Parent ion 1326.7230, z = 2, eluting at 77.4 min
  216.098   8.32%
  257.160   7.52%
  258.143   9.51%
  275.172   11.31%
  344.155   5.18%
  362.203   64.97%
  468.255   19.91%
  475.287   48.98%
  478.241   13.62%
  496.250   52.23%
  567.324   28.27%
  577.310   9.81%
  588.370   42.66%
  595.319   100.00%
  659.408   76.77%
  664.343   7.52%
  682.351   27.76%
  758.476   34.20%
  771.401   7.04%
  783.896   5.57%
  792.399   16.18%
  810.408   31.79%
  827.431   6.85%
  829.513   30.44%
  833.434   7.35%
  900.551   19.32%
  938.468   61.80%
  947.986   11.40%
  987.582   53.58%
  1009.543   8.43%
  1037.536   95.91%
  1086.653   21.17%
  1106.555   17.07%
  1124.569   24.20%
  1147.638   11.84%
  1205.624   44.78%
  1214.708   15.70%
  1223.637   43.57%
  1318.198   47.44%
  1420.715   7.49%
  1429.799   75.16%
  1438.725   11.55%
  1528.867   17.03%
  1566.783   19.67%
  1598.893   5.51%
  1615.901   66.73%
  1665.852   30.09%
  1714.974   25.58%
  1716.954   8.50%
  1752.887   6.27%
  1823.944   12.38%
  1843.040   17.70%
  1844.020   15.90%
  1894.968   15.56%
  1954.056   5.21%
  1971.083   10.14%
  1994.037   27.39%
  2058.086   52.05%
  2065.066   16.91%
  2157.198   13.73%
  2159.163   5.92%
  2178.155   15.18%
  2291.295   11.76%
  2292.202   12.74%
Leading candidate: ALSSHVSQQVSVSQQVSAAVALLSQK
Match confidence: 99%
Modified residues: none
Monoisotopic mass: 2651.4242 Da
Share of listed intensity explained: 91%
Bonds covered: 19 of 25
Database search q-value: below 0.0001
Protein: Sal-like protein 4 (Sall4, Q8BX22)
Protein's organism: Mus musculus
Measured neutral mass: 2651.431 Da
Matched peaks:
  216.098   8.32% internal SQ
  257.160   7.52% y2-H2O
  258.143   9.51% y2-NH3
  275.172   11.31% y2
  344.155   5.18% internal SQQ
  362.203   64.97% y3
  468.255   19.91% a5
  475.287   48.98% y4
  478.241   13.62% b5-H2O
  496.250   52.23% b5
  567.324   28.27% a6
  577.310   9.81% b6-H2O
  588.370   42.66% y5
  595.319   100.00% b6
  659.408   76.77% y6
  664.343   7.52% b7-H2O
  682.351   27.76% b7
  758.476   34.20% y7
  771.401   7.04% ?
  783.896   5.57% b15^2
  792.399   16.18% b8-H2O
  810.408   31.79% b8
  827.431   6.85% ?
  829.513   30.44% y8
  833.434   7.35% b16^2
  900.551   19.32% y9
  938.468   61.80% b9
  947.986   11.40% b19^2
  987.582   53.58% y10
  1009.543   8.43% a10
  1037.536   95.91% b10
  1086.653   21.17% y11
  1106.555   17.07% b11-H2O
  1124.569   24.20% b11
  1147.638   11.84% ?
  1205.624   44.78% b12-H2O
  1214.708   15.70% y12
  1223.637   43.57% b12
  1318.198   47.44% precursor-NH3^2
  1420.715   7.49% b14-H2O
  1429.799   75.16% y14
  1438.725   11.55% b14
  1528.867   17.03% y15
  1566.783   19.67% b15
  1598.893   5.51% ?
  1615.901   66.73% y16
  1665.852   30.09% b16
  1714.974   25.58% y17
  1716.954   8.50% ?
  1752.887   6.27% b17
  1823.944   12.38% ?
  1843.040   17.70% y18
  1844.020   15.90% ?
  1894.968   15.56% b19
  1954.056   5.21% y19-NH3
  1971.083   10.14% y19
  1994.037   27.39% b20
  2058.086   52.05% ?
  2065.066   16.91% b21
  2157.198   13.73% y21
  2159.163   5.92% ?
  2178.155   15.18% b22
  2291.295   11.76% ?
  2292.202   12.74% ?

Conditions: The sample originates from Mus musculus. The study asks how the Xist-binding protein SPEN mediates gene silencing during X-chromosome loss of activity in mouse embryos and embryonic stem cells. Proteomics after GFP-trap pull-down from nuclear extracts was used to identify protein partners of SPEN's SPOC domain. Sample details: material: nuclear extract; extract: GFP-trap immunoprecipitate. Proteins were digested with trypsin. The fragmentation method was HCD, and the measurements were made on Q Exactive HF-X.